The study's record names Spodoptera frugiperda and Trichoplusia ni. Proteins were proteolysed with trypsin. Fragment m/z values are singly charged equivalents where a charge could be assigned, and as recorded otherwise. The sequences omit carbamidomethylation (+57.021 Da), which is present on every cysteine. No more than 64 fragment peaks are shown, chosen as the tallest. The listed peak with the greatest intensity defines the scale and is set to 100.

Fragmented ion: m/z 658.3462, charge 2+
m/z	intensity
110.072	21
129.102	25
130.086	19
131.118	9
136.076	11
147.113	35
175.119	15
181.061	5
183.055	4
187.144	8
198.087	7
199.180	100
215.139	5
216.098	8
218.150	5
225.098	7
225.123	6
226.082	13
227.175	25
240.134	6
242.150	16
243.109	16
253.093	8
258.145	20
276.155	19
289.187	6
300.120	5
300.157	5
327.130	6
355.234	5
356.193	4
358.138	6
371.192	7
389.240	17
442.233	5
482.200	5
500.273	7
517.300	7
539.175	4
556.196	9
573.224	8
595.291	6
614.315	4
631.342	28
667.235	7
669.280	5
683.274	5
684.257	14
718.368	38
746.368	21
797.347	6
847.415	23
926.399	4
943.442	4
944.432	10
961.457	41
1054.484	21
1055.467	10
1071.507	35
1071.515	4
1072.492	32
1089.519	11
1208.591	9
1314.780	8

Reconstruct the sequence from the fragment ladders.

The precursor m/z of 658.3462 at charge 2+ translates to a neutral mass of 1314.678 Da.

Series: y; read from: C-terminus; start: water plus a proton (19.018):
y1 147.113: +128.095 = K
y2 276.155: +129.042 = E
y3 389.240: +113.085 = L/I
y4 517.300: +128.060 = Q
y5 631.342: +114.042 = N
y6 746.368: +115.026 = D
y7 847.415: +101.047 = T
y8 961.457: +114.042 = N
y9 1089.519: +128.062 = Q
Going from the last y ion to the whole peptide (MH+): 226.17 = tentatively L/I + L/I

b fragments, read from the N-terminus, starting with one proton (1.007):
b2 227.175: +226.168 = tentatively L/I + L/I
b3 355.234: +128.059 = Q

Combined: <gap 226.168>QNTDNQLEK. These steps give only the mass of each gap. I and L are not distinguished.

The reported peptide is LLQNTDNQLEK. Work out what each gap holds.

The gap of 226.168 is LL, calculated 226.168.
Total: 1314.678 Da calculated, 1314.678 Da from the precursor.

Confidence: confident
Fragment assignments:
y1-H2O: 129.10
y1-NH3: 130.09
y1: 147.11
internal NT-H2O: 198.09
a2: 199.18
internal NT: 216.10
b2: 227.18
internal LQ: 242.15
internal QN: 243.11
y2-H2O: 258.15
y2: 276.16
b3: 355.23
internal LQN: 356.19
internal DNQ: 358.14
internal QLE: 371.19
y3: 389.24
y4-NH3: 500.27
y4: 517.30
y5-NH3: 614.32
y5: 631.34
y6: 746.37
y7: 847.42
y8-H2O: 943.44
y8-NH3: 944.43
y8: 961.46
y9-H2O: 1071.51
y9-NH3: 1072.49
y9: 1089.52